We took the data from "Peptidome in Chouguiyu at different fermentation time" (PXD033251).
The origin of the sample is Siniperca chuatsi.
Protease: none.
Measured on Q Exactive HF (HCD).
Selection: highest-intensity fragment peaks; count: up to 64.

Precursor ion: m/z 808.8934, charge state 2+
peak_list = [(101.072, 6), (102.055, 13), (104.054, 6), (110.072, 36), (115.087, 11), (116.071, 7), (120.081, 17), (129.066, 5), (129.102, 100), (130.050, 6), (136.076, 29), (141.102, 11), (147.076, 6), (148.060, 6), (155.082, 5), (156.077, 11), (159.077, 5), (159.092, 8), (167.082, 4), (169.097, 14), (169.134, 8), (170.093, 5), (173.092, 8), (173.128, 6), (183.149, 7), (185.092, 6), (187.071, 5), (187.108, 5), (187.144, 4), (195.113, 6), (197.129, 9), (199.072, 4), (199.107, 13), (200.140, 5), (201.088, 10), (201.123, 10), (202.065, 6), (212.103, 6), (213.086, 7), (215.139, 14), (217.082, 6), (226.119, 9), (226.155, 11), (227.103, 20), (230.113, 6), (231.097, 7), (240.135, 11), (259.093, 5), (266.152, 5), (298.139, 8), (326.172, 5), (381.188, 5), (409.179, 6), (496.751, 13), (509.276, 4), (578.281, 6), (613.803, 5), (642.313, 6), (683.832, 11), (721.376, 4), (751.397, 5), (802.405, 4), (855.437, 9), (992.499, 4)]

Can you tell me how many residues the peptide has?
Peptide length = 15 residues.

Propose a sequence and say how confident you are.
AEAHFSLVHYAGTVD (95%)

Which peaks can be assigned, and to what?
imm(E): 102.055
imm(H): 110.072
imm(F): 120.081
imm(Y): 136.076
a_2: 173.092
b_2: 201.088
internal AGT-18: 212.103
internal AGT: 230.113
a_4: 381.188
b_4: 409.179
b_9^2+: 496.751
b_10^2+: 578.281
b_11^2+: 613.803
b_12^2+: 642.313
b_13-18^2+: 683.832
b_8: 855.437
b_9: 992.499

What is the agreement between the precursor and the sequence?
From the calculated m/z, 808.8888, an error of +5.7 ppm follows.

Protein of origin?
Fast skeletal muscle myosin heavy chain isoform 2 (G0YU49), residues 575 to 589 (other genes whose proteins hold it: 4).

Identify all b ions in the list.
b2, b4, b8, b9, b10, b11 and b12.

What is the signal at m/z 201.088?
What appears at m/z 201.088 is b_2, namely the first 2 residues (AE), charge 1+.